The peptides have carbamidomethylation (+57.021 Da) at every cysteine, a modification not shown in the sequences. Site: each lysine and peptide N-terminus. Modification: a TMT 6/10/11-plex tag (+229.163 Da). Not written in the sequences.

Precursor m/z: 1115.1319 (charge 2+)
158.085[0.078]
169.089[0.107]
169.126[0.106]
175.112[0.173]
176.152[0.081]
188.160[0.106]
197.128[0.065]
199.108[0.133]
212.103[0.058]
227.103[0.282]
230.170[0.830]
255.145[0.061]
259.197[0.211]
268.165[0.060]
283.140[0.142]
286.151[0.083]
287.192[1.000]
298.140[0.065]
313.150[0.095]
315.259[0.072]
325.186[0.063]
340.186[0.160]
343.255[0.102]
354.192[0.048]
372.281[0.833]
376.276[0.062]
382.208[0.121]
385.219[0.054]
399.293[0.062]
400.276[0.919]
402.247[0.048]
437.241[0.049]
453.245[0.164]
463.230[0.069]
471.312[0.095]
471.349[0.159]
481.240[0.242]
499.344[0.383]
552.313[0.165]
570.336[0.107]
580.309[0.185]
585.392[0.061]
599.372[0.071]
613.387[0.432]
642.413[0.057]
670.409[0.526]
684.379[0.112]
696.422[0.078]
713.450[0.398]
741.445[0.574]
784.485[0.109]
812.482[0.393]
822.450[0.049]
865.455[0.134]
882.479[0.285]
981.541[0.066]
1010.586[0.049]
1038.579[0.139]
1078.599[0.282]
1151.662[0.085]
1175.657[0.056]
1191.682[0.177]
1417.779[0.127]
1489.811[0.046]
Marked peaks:
  287.192 b1
  400.276 b2
  372.281 a2
  230.170 whole tag
  741.445 b6
  670.409 b5
  613.387 b4
  713.450 a6
  812.482 b7
  499.344 b3
  882.479 y10
  227.103 internal PE
  1078.599 y12
  481.240 internal PTGGPA
  259.197 a1
  1191.682 y13
  340.186 internal PEL
  471.349 a3
  283.140 internal GGPA
  1038.579 b9
  865.455 y10-NH3
  199.108 internal PT
  1417.779 y15
  684.379 y8
  784.485 a7
  570.336 y6
  313.150 internal PTGG
  1151.662 b10
  286.151 y3-NH3
  981.541 y11
  298.140 internal APE
  197.128 internal PV
  325.186 internal GPAV
  585.392 a4
  268.165 internal PAV
  212.103 internal GGP
  642.413 a5
  385.219 y4-NH3
  437.241 internal PELP
  1010.586 a9
  402.247 y4
Leading candidate: GIVNGAAPELPVPTGGPAVGAR
Confidence: almost certain
Chemical formula: C96[13C]4H166N27[15N]O29 | Matched intensity: 82% | Bonds covered: 14 of 21 | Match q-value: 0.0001 | Measured neutral mass: 2228.249 Da

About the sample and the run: Species of origin: Homo sapiens. Sample conditions: material: secretome (cell culture supernatant). Protease: trypsin. The data come from Q Exactive.